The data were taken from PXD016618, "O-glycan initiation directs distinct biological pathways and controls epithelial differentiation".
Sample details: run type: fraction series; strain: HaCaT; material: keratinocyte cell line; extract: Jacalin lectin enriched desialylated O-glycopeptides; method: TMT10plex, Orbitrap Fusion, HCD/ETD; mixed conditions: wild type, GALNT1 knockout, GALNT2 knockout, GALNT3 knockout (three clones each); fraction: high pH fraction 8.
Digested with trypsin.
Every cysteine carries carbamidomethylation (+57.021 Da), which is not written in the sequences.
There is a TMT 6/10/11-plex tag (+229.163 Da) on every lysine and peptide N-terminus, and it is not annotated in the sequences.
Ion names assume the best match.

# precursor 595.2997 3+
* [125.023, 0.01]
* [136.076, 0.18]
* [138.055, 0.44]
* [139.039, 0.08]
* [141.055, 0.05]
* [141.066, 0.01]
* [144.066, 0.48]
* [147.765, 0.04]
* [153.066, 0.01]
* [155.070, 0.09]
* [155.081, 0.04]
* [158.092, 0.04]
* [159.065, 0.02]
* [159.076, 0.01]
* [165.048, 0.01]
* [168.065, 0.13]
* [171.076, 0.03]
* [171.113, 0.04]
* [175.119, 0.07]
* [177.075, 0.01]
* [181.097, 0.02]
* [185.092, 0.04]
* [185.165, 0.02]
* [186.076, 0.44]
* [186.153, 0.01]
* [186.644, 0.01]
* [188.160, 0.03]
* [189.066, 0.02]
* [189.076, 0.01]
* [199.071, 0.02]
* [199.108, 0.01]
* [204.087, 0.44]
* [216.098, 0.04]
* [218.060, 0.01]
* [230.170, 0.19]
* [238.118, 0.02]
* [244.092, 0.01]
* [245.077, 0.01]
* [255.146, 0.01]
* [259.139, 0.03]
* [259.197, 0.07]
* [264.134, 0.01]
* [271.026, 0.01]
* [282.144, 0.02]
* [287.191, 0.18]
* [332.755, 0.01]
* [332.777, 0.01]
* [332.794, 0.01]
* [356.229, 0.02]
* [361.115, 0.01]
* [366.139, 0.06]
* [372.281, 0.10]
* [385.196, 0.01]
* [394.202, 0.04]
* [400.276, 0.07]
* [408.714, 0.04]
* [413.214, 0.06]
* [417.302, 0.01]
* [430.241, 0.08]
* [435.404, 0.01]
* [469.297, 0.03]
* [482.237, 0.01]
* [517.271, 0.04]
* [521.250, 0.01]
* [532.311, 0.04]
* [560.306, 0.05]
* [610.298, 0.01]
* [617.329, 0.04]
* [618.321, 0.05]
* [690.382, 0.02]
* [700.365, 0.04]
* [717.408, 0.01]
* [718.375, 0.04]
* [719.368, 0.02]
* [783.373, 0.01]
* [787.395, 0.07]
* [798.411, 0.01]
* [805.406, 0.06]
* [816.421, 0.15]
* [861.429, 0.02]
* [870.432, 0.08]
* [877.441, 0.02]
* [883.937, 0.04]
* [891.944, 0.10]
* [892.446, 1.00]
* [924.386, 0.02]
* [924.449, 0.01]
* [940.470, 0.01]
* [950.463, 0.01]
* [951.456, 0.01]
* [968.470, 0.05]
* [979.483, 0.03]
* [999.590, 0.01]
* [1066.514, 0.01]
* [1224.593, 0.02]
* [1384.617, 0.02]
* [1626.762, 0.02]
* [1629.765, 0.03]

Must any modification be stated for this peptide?
Negative.

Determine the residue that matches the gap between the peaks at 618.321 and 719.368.
The peaks are 101.047 apart, matching threonine (T) with residue mass 101.048.

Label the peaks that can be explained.
175.119 [y1 +R], 430.241 [y4 +PGT], 517.271 [y5 +S], 259.139 [y5(2+)], 618.321 [y6 +T], 719.368 [y7 +T], 816.421 [y8 +P], 408.714 [y8(2+)], 979.483 [y9 +Y], 1066.514 [y10 +S], 1224.593 [y12 +GT], 1384.617 [y13 +C], 287.191 [b1 +G], 400.276 [b2 +I], 560.306 [b3 +C], 617.329 [b4 +G], 718.375 [b5 +T], 805.406 [b6 +S], 968.470 [b7 +Y], 158.092 [y1-NH3], 413.214 [y4-NH3], 798.411 [y8-H2O], 700.365 [b5-H2O], 787.395 [b6-H2O], 950.463 [b7-H2O], 259.197 [a1], 372.281 [a2], 532.311 [a3], 690.382 [a5], 940.470 [a7], 892.446 [prec(2+)], 136.076 [imm(Y)], 230.170 [tag ion]

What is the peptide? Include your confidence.
* GICGTSYPTTSPGTR, 99%

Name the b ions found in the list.
b1, b2, b3, b4, b5, b6 and b7.